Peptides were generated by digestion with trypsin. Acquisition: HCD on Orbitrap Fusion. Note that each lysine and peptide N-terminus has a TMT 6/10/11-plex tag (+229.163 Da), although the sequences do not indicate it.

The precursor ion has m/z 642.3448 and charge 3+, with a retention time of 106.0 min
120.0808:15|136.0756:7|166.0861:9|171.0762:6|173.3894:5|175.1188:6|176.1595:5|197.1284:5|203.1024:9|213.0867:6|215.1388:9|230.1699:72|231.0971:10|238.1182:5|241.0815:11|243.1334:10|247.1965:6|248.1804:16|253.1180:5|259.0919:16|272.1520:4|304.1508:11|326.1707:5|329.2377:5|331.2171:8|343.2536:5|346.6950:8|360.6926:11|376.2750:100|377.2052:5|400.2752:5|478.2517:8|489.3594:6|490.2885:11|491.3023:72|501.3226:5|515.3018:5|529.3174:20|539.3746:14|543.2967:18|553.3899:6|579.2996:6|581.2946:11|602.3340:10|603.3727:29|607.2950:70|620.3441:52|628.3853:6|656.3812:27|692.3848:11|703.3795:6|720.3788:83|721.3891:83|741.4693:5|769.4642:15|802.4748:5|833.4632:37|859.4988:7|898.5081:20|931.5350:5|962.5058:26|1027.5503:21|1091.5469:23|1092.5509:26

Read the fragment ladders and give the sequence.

The neutral mass is 1924.013 Da for the 3+ precursor at m/z 642.3448.

Stepping through the y ions from the C-terminus, beginning from water plus a proton (19.018):
y1 376.2750: +357.2572 = K(+229.16)
y2 491.3023: +115.0273 = D
y3 620.3441: +129.0418 = E
y4 721.3891: +101.0450 = T
y? 1092.5509: +371.1618 = a stretch that the mass alone does not identify
From: last y ion; to: whole peptide (MH+); difference: 832.47 = a stretch that the mass alone does not identify

b ladder as read from the N-terminus, with a proton (1.007) as the base:
b1 331.2171: +330.2098 = T with the terminal +229.16
b2 478.2517: +147.0346 = M(+15.99)
b3 607.2950: +129.0433 = E
b4 720.3788: +113.0838 = L/I
b5 833.4632: +113.0844 = L/I
b6 962.5058: +129.0426 = E
b7 1091.5469: +129.0411 = E

Between the cleavages of b 1091.5469 and y 721.3891, by the precursor mass: 113.09 = L/I

Peptide: TM(ox)ELIEELTEDK | calculated mass: 1924.012 Da. The steps do not tell L from I, so the letters chosen there are not shown by the ladders.

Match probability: 0.99
Fragment matches: y1 = 376.2750, y4 = 721.3891, b4 = 720.3788, y2 = 491.3023, tag ion = 230.1699, b3 = 607.2950, y3 = 620.3441, b5 = 833.4632, b4-CH4SO = 656.3812, b6 = 962.5058, y7 = 1092.5509, b7 = 1091.5469, b7-CH4SO = 1027.5503, b6-CH4SO = 898.5081, b3-CH4SO = 543.2967, internal EE = 259.0919, b5-CH4SO = 769.4642, internal EE-H2O = 241.0815, a4 = 692.3848, internal EL = 243.1334, internal TE = 231.0971, y3-H2O = 602.3340, internal TE-CO = 203.1024, internal LT = 215.1388, b2 = 478.2517, b1 = 331.2171, internal TE-H2O = 213.0867, a3 = 579.2996, y4-H2O = 703.3795, internal LT-H2O = 197.1284